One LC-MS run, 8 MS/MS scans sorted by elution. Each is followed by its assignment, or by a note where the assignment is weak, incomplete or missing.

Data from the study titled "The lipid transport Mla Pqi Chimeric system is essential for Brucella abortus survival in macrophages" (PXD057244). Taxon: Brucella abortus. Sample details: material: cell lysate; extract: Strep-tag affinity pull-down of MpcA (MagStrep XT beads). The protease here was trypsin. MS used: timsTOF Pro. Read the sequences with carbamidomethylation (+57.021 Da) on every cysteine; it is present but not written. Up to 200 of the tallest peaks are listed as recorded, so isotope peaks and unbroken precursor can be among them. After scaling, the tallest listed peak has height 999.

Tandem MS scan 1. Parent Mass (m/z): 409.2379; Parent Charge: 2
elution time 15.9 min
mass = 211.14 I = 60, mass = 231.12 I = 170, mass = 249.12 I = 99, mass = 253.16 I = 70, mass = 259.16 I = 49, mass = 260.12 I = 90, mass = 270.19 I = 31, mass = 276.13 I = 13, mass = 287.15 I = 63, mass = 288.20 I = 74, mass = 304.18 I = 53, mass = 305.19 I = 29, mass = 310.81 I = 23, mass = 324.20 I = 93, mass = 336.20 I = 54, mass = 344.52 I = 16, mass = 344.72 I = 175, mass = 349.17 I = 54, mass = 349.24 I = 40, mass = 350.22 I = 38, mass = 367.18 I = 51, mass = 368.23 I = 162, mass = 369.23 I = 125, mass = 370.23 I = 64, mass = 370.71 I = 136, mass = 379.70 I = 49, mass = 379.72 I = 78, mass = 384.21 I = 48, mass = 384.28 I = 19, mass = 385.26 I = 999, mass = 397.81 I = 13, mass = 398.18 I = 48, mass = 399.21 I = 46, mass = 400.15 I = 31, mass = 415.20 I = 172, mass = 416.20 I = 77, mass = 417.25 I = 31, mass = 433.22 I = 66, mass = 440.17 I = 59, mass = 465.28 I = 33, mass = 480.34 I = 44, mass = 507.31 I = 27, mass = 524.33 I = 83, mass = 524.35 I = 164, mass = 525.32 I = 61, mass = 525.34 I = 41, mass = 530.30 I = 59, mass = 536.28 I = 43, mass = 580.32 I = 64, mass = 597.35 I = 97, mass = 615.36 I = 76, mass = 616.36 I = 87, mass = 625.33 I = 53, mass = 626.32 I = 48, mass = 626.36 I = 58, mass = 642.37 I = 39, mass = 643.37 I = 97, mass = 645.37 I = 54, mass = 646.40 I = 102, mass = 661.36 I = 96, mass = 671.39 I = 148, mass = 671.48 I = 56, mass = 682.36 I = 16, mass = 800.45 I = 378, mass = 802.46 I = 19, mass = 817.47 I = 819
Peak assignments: none made
First choice: unknown

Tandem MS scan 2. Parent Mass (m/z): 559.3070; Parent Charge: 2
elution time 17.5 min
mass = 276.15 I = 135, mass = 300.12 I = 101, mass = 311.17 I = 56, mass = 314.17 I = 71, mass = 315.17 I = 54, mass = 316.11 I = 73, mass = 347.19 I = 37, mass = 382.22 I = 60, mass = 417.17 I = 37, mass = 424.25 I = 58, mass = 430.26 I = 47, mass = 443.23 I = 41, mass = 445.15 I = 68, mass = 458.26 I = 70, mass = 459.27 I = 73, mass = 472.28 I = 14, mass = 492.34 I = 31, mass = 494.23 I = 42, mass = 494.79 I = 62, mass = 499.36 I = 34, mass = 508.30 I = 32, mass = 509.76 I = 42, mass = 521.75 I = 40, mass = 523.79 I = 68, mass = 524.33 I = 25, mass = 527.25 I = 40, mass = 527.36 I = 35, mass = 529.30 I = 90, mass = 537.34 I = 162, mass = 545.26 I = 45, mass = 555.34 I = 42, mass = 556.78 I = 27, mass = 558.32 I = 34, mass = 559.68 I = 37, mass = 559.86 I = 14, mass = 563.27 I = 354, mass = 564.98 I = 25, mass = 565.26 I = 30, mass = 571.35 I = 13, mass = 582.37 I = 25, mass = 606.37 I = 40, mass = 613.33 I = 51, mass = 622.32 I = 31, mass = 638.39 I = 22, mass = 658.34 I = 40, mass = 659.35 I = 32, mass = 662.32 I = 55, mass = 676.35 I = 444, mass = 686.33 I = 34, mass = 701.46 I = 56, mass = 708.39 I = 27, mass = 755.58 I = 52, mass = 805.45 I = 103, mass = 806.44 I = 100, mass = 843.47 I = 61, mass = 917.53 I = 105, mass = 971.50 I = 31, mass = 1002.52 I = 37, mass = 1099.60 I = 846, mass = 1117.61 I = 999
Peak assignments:
- 276.15: y2 +EK
- 347.19: y3 +A
- 563.27: y5 +TD
- 676.35: y6 +L
- 917.53: y8 +LK
- 459.27: y8++
- 494.79: y9++ +A
- 314.17: b3 +EAL
- 555.34: b5 +KL
- 971.50: b9
- 545.26: y5-H2O
- 658.34: y6-H2O
- 424.25: b4-H2O
- 537.34: b5-H2O
- 638.39: b6-H2O
- 527.36: a5
- 1117.61: p
- 316.11: internal DAE
- 458.26: internal KLTD
First choice: EALKLTDAEK
ID confidence: confident, 98%

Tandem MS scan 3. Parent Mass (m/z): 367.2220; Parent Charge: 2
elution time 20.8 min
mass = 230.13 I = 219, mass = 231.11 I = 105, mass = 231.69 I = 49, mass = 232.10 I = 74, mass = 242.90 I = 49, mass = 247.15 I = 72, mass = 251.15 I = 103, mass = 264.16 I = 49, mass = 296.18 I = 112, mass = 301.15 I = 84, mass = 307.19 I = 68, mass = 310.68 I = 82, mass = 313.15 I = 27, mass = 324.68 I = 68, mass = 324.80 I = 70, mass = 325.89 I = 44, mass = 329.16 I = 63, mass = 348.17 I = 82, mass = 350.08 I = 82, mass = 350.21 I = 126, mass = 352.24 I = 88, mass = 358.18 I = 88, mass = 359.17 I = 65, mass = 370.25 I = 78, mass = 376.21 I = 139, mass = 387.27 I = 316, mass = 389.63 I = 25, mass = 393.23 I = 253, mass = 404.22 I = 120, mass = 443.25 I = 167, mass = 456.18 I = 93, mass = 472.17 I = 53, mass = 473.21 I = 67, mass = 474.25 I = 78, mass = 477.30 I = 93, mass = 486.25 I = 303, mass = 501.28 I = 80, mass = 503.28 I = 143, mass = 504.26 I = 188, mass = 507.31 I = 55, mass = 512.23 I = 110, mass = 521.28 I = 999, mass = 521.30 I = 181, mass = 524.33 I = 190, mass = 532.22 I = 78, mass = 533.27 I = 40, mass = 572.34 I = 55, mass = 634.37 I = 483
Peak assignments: none made
First choice: unidentified

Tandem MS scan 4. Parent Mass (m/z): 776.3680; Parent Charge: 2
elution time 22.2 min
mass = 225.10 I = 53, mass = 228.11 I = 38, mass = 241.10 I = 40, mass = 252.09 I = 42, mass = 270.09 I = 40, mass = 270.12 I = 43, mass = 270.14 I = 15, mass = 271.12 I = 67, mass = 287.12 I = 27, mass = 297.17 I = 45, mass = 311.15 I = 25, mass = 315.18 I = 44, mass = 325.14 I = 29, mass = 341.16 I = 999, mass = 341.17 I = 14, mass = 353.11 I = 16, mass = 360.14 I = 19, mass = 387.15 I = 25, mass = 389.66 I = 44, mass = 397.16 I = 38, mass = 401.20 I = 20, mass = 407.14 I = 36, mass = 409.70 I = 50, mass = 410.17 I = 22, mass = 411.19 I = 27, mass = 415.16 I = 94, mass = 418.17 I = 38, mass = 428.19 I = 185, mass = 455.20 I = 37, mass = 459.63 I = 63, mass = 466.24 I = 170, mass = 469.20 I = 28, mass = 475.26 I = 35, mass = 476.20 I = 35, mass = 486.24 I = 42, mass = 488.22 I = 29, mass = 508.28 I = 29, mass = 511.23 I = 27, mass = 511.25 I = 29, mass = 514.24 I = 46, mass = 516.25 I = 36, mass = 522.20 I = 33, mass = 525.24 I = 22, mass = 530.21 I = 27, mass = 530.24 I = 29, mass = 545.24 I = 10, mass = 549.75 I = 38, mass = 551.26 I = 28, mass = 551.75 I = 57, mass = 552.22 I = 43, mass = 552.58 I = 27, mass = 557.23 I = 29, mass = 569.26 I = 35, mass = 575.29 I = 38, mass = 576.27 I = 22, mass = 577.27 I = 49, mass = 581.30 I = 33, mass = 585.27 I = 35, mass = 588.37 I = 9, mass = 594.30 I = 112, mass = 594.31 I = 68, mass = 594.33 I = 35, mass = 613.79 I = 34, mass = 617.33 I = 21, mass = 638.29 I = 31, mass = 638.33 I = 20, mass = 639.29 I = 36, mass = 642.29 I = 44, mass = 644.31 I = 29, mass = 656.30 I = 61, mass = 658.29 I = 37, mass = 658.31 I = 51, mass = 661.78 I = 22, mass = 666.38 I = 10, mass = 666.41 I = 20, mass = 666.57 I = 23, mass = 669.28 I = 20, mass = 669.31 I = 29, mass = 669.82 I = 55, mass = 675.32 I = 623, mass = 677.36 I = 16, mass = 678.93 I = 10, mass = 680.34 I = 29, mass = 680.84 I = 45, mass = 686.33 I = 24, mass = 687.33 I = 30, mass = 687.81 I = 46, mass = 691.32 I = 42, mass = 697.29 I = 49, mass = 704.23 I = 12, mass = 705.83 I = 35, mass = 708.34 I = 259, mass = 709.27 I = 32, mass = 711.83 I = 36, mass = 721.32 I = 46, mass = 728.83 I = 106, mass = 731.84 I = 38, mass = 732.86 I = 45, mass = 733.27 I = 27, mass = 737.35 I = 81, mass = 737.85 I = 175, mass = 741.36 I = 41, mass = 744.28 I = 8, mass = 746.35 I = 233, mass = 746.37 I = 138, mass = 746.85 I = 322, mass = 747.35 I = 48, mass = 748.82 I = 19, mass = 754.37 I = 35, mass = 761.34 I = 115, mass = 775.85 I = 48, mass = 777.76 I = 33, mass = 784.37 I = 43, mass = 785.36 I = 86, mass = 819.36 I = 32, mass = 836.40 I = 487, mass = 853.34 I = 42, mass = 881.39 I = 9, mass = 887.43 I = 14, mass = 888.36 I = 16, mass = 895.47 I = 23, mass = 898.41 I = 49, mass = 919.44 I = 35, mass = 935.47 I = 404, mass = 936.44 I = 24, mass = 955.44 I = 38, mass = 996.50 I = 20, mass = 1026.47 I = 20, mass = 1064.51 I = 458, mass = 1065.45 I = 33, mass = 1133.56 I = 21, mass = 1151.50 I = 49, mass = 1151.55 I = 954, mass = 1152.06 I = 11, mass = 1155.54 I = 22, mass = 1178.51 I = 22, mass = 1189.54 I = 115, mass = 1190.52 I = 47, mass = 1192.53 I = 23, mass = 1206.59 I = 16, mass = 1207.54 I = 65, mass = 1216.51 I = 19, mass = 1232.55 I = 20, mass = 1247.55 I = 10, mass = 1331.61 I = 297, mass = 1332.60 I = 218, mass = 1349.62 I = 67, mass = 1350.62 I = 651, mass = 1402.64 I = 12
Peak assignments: none made
First choice: unidentified

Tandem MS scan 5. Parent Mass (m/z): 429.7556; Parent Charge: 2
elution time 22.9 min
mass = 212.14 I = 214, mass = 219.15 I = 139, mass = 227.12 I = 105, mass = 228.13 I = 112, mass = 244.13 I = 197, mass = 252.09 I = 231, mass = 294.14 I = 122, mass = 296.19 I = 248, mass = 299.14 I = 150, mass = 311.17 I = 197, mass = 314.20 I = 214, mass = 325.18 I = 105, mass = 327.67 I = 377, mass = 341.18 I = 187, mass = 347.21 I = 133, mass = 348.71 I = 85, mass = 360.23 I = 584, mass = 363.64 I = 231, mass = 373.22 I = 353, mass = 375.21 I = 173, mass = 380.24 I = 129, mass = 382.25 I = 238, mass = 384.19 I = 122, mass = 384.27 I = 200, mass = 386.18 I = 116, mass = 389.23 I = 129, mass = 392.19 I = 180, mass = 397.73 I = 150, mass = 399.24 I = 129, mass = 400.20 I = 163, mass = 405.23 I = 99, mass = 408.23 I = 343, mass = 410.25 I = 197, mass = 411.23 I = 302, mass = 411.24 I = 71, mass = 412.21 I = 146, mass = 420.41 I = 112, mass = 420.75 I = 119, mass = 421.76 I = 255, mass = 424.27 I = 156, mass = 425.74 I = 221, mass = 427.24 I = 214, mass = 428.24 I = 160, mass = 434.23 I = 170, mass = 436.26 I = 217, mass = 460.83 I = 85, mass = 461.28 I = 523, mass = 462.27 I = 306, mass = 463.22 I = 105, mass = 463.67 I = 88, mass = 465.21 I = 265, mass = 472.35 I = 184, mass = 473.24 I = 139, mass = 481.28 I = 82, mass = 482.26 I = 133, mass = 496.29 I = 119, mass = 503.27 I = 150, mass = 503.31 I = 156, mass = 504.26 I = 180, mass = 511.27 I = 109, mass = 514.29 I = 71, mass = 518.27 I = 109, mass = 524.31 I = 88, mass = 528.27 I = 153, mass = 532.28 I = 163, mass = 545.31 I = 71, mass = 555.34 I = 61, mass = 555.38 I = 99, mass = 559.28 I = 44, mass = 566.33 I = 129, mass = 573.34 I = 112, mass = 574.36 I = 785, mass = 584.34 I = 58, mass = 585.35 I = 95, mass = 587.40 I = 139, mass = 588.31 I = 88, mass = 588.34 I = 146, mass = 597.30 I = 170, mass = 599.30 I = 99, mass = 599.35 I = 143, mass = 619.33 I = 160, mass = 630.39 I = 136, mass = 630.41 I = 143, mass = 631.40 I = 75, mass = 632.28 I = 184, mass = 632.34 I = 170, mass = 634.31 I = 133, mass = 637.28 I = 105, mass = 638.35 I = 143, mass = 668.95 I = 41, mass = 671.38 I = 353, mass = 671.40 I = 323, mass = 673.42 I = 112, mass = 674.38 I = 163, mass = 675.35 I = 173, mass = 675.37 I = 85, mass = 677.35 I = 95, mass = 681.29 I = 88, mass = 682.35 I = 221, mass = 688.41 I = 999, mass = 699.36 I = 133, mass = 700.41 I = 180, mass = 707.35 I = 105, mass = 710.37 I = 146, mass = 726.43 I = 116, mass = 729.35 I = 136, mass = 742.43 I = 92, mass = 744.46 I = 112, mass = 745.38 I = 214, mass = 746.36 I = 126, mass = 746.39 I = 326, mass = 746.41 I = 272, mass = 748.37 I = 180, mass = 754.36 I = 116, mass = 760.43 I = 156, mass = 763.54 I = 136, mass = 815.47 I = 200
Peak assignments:
- 360.23: y3 +VNK
- 461.28: y4 +T
- 574.36: y5 +L
- 688.41: y6 +N
- 244.13: y2-NH3
- 671.38: y6-NH3
- 481.28: b5-H2O
- 482.26: b5-NH3
- 420.75: p-H2O++
First choice: GLNLTVNK
ID confidence: leaning, 70%

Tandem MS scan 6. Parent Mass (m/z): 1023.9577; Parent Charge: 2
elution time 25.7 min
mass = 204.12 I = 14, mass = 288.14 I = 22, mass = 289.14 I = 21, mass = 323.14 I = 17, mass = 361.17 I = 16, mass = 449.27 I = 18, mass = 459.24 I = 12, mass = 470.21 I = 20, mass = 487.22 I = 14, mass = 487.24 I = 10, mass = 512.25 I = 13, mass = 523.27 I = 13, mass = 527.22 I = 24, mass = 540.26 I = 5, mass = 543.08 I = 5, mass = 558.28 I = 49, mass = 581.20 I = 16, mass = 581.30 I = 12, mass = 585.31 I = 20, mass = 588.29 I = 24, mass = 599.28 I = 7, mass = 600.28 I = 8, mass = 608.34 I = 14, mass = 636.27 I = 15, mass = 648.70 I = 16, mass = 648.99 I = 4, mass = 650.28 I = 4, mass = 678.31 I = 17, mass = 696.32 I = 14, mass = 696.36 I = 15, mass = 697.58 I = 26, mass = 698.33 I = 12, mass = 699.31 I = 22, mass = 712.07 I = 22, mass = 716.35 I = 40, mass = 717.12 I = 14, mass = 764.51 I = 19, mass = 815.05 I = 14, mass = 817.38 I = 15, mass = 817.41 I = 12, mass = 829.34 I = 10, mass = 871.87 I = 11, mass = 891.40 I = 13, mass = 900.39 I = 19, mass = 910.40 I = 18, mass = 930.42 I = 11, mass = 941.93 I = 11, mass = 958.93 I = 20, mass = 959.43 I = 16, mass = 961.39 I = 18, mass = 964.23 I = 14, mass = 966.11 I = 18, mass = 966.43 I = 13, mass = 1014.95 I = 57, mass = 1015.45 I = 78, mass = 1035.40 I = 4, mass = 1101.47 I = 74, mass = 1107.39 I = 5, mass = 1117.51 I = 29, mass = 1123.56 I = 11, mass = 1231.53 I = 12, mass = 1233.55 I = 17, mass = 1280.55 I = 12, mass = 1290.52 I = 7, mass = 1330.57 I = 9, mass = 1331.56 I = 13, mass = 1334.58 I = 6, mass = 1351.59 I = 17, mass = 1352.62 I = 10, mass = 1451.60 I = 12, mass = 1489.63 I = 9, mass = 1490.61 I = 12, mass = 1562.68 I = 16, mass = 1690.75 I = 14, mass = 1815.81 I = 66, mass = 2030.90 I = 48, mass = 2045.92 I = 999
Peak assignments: none made
First choice: no confident match
Part of the spectrum fits: MVGAQAGTTQGNYADDVYGK, charge 2, m/z 1023.47; its peaks: b3 288.14, y6 696.32, b9 817.38, y8 930.42, y18 1815.81

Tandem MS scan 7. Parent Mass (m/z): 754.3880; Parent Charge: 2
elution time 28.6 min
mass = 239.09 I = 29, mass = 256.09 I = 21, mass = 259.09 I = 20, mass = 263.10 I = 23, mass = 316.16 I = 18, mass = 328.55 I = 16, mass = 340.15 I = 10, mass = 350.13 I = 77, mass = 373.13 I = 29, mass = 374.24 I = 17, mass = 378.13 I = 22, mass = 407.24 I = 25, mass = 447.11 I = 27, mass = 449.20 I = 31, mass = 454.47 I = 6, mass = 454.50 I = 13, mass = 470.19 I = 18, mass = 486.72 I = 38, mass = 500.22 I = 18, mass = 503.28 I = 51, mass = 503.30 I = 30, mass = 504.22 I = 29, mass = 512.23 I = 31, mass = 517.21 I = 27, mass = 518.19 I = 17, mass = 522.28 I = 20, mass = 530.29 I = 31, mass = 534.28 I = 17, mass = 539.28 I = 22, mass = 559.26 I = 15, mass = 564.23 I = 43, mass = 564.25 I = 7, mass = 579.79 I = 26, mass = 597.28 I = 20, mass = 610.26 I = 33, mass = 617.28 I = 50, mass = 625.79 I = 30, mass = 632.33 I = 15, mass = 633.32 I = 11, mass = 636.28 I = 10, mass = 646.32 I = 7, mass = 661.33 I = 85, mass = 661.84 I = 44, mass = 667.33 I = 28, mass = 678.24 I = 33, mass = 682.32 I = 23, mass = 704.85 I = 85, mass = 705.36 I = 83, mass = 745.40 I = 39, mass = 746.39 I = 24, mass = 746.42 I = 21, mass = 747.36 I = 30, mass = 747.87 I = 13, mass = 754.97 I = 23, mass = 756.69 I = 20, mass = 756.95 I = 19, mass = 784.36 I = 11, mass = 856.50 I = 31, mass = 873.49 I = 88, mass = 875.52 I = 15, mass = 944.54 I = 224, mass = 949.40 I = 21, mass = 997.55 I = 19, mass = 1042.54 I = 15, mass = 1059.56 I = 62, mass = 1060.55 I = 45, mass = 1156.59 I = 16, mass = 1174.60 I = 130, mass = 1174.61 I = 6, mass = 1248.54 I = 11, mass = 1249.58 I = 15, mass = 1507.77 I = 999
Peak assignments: none made
First choice: no confident match

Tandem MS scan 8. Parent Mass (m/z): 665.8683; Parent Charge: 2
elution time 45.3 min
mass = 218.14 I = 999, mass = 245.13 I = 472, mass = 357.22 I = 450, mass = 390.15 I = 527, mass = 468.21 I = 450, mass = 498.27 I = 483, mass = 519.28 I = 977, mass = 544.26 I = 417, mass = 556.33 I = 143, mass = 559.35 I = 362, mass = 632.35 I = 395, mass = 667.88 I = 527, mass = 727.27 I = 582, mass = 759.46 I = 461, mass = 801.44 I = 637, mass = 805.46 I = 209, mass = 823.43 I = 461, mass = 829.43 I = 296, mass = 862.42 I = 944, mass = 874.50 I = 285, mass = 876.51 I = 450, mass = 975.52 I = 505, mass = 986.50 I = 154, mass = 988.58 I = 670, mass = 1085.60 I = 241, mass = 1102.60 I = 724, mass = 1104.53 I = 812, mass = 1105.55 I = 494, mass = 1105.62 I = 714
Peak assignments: none made
First choice: no reliable match